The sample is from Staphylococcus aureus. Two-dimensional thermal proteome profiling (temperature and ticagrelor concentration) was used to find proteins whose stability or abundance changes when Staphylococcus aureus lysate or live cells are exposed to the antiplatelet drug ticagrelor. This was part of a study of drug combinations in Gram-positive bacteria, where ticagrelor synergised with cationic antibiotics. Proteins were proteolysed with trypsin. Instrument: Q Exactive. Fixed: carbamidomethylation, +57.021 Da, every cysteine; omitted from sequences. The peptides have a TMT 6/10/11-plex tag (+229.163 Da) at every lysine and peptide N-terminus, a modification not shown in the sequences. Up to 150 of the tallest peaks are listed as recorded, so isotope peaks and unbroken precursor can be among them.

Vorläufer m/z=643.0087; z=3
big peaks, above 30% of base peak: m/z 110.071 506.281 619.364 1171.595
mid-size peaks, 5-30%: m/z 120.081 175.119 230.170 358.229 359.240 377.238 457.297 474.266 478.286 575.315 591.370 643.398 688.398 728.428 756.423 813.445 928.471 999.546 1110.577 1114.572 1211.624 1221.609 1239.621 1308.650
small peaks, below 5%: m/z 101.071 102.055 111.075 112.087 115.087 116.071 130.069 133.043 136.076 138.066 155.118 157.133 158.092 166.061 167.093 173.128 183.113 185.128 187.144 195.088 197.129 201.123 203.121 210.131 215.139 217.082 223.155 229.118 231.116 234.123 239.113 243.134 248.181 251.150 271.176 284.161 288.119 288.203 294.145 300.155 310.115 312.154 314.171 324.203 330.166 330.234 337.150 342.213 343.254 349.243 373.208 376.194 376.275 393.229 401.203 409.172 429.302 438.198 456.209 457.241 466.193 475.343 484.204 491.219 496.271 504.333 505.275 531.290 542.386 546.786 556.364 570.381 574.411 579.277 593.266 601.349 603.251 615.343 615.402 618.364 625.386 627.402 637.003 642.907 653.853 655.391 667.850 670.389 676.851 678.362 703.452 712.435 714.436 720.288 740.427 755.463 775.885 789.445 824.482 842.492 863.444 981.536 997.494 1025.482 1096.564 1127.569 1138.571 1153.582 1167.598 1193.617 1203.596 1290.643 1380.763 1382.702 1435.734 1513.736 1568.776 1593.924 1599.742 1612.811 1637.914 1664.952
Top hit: FEIHGDN[Ammonia-loss]LTITDAIR
Conf.: 75%
Not ruled out: none of these (25%)
Marked peaks: 102.055 is immonium E; 110.071 is immonium H; 111.075 is immonium H+i; 112.087 is immonium R-NH3; 120.081 is immonium F; 157.133 is int. AI-CO; 158.092 is y1-NH3; 167.093 is int. HG-CO; 175.119 is y1; 185.128 is int. AI; 187.144 is int. LT-CO; 195.088 is int. HG; 197.129 is int. LT-H2O; 215.139 is int. LT; 217.082 is int. TD; 223.155 is int. IH-CO; 230.170 is whole tag; 243.134 is int. EI; 251.150 is int. IH; 271.176 is y2-NH3; 288.119 is int. TDA; 288.203 is y2; 294.145 is int. N[Ammonia-loss]LT-H2O; 300.155 is int. DAI; 310.115 is int. HGD; 312.154 is int. N[Ammonia-loss]LT; 330.166 is int. ITD; 342.213 is y3-NH3; 349.243 is a1; 359.240 is y3; 377.238 is b1; 401.203 is int. ITDA; 457.241 is y4-NH3; 474.266 is y4; 478.286 is a2; 506.281 is b2; 575.315 is y5; 591.370 is a3; 601.349 is b3-H2O; 619.364 is b3; 637.003 is p-H2O(3+); 667.850 is b10-H2O(2+); 670.389 is y6-H2O; 676.851 is b10(2+); 688.398 is y6; 728.428 is a4; 756.423 is b4; 775.885 is y14(2+); 789.445 is y7; 813.445 is b5; 928.471 is b6; 981.536 is y9-H2O; 997.494 is a7; 999.546 is y9; 1025.482 is b7; 1096.564 is y10-H2O; 1110.577 is a8; 1114.572 is y10; 1138.571 is b8; 1153.582 is y11-H2O; 1171.595 is y11; 1211.624 is a9; 1221.609 is b9-H2O; 1239.621 is b9; 1290.643 is y12-H2O; 1308.650 is y12; 1435.734 is b11-H2O; 1568.776 is b12